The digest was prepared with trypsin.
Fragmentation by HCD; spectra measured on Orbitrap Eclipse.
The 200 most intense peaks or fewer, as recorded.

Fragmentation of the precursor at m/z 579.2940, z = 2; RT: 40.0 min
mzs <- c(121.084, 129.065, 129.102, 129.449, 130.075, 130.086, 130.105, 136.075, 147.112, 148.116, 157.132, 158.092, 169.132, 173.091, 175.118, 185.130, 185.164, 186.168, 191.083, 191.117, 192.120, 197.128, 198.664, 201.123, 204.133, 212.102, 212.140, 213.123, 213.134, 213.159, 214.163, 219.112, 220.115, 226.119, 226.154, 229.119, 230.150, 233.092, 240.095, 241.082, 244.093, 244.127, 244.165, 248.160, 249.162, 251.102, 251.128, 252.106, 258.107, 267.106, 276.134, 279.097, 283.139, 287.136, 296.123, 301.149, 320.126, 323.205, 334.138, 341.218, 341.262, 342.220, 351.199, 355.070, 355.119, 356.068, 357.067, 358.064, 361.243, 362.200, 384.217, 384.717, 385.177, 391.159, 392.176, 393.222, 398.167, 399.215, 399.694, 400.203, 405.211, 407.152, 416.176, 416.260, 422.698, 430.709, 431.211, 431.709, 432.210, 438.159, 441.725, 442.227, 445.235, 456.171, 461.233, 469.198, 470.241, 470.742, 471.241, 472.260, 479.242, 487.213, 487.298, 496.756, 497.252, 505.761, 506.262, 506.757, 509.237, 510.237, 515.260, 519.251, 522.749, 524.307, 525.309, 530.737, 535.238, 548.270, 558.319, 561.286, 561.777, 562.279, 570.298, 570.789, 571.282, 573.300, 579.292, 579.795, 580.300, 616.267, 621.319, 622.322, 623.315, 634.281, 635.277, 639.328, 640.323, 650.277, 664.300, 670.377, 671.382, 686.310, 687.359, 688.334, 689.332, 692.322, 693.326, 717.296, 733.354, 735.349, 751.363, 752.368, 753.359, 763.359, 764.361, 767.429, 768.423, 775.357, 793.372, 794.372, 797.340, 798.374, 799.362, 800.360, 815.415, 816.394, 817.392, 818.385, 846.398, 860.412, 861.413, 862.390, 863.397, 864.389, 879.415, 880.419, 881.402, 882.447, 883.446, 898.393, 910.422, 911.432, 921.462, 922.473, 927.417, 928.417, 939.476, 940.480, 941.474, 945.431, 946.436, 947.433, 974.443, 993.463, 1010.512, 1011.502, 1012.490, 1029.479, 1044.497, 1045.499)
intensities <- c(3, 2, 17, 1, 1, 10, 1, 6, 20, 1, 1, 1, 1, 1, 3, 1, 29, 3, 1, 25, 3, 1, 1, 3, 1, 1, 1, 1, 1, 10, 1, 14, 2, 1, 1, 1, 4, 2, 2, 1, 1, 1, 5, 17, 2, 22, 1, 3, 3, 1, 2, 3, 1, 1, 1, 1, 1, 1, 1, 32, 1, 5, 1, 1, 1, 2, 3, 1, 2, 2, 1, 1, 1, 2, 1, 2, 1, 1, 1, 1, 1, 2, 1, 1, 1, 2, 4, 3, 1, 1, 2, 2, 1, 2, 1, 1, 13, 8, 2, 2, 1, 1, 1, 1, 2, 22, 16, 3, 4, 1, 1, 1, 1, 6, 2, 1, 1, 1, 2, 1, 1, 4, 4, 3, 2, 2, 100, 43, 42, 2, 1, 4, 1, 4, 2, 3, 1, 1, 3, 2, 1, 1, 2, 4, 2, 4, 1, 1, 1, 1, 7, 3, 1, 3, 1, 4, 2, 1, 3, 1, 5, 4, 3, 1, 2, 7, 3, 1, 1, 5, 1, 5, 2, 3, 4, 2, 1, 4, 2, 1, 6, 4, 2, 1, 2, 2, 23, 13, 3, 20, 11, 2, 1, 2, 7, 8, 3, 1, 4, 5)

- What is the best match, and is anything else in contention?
  FAGDKDYLTK (confidence 0.99)

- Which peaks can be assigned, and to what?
  129.065 is int AG; 129.102 is y1-18; 130.086 is y1-17; 136.075 is imm(Y); 147.112 is y1; 148.116 is y1 isotope; 191.117 is a2; 192.120 is a2 isotope; 219.112 is b2; 220.115 is b2 isotope; 230.150 is y2-18; 244.093 is int AGD; 244.127 is int DK; 248.160 is y2; 249.162 is y2 isotope; 251.102 is int DY-28; 251.128 is b5-18^2; 252.106 is int DY-28 isotope; 276.134 is b3; 279.097 is int DY; 301.149 is int GDK; 361.243 is y3; 384.217 is y6^2; 391.159 is b4; 416.176 is int GDKD; 461.233 is y8-18^2; 470.241 is y8^2; 470.742 is y8^2 isotope; 471.241 is y8^2 2nd isotope; 496.756 is y9-18^2; 497.252 is y9-17^2; 505.761 is y9^2; 506.262 is y9^2 isotope; 519.251 is b5; 524.307 is y4; 525.309 is y4 isotope; 579.292 is precursor^2; 579.795 is precursor^2 isotope; 580.300 is precursor^2 2nd isotope; 616.267 is b6-18; 621.319 is y5-18; 634.281 is b6; 639.328 is y5; 767.429 is y6; 797.340 is b7; 882.447 is y7; 883.446 is y7 isotope; 910.422 is b8; 911.432 is b8 isotope; 921.462 is y8-18; 922.473 is y8-18 isotope; 939.476 is y8; 940.480 is y8 isotope; 993.463 is b9-18; 1010.512 is y9
Further peaks fit a co-eluting peptide: IVEQDTMPPK/2 at m/z 579.30, with 213.159 is b2; 244.165 is y2; 341.218 is y3; 472.260 is y4; 688.334 is y6; 816.394 is y7; 945.431 is y8; 1044.497 is y9